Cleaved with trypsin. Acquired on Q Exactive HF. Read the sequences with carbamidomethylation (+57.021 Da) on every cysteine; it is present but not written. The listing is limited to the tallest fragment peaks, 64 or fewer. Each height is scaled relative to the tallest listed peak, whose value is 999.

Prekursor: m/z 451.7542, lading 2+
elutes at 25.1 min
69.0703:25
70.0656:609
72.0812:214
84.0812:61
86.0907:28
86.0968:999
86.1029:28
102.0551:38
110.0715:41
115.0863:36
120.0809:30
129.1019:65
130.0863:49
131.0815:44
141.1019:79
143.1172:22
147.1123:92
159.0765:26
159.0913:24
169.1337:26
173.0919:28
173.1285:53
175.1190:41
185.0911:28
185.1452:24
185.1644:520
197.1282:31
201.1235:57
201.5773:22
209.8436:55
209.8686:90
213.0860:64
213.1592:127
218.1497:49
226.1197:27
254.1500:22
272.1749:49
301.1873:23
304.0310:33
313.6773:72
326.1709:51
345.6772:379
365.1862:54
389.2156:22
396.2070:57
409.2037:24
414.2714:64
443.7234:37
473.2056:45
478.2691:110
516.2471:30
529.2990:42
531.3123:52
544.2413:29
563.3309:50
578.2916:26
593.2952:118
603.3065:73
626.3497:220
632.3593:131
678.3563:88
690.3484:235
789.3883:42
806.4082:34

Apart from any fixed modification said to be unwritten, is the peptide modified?
Yes. Present: oxidation on M6.

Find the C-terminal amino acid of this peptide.
That is lysine (K).

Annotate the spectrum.
y1+ +K = 147.1123 | y2+ +A = 218.1497 | y3+ +M[Oxidation] = 365.1862 | y4+ +I = 478.2691 | y5+ +D = 593.2952 | y6+ +P = 690.3484 | y6++ = 345.6772 | b2+ +IV = 213.1592 | y1-H2O+ = 129.1019 | y1-NH3+ = 130.0863 | y2-NH3+ = 201.1235 | y3-CH4SO+ = 301.1873 | y4-CH4SO+ = 414.2714 | y5-CH4SO+ = 529.2990 | y6-CH4SO+ = 626.3497 | y6-CH4SO++ = 313.6773 | a2+ = 185.1644 | VP-CO internal = 169.1337 | PD-CO internal = 185.0911 | VP internal = 197.1282 | PD internal = 213.0860 | PDI internal = 326.1709 | PDIM[Oxidation] internal = 473.2056 | PDIM[Oxidation]A internal = 544.2413 | imm(P) = 70.0656 | imm(V) = 72.0812 | imm(K-NH3) = 84.0812 | imm(L/I) = 86.0968

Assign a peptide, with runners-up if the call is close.
IVPDIM[Oxidation]AK, probability 99%

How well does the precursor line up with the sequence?
Calculated m/z 451.7544 implies an error of -0.5 ppm.

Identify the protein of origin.
Phosphoglycerate kinase (PGKI, A0A125YVB9), residues 265 to 272.